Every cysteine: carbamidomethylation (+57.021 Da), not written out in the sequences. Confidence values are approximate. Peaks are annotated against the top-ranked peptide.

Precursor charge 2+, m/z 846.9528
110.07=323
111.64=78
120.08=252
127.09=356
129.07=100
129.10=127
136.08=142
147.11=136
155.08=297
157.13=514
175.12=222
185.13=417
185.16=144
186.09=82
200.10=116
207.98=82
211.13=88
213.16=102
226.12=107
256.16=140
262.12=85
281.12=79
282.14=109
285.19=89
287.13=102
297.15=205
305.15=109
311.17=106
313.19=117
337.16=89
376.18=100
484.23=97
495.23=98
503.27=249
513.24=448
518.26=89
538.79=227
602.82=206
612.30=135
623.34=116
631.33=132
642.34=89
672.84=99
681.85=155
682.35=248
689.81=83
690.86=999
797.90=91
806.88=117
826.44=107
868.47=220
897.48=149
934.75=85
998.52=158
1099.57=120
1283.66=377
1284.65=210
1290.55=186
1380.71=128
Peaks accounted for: {"305.15": "y3 +QGT", "376.18": "y4 +A", "513.24": "y5 +H", "612.30": "y6 +V", "826.44": "y8 +TL", "897.48": "y9 +A", "998.52": "y10 +T", "1099.57": "y11 +T", "1283.66": "y13 +PS", "642.34": "y13(2+)", "1380.71": "y14 +P", "690.86": "y14(2+)", "185.13": "b2 +AI", "256.16": "b3 +A", "313.19": "b4 +G", "287.13": "y3-18", "495.23": "y5-18", "681.85": "y14-18(2+)", "682.35": "y14-17(2+)", "157.13": "a2", "285.19": "a4", "127.09": "int GP-28", "129.07": "int AG", "155.08": "int GP", "185.16": "int LV-28", "186.09": "int QG", "200.10": "int AQ", "213.16": "int LV", "226.12": "int AGP", "282.14": "int PPS", "337.16": "int HAQ", "110.07": "imm. H"}
Interpretation: AIAGPPSTTATLVHAQGT (almost certain)
Molecular formula: C73H121N21O25
Precursor mass error: +4.0 ppm
Explained intensity: 63%
Peptide ends: one end was not made by the enzyme
Residues whose order the peaks leave open: A1-I2, P6-S7, T11-L12, Q16-T18

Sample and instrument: Cleaved with trypsin. Instrument: Q Exactive; fragmentation: HCD.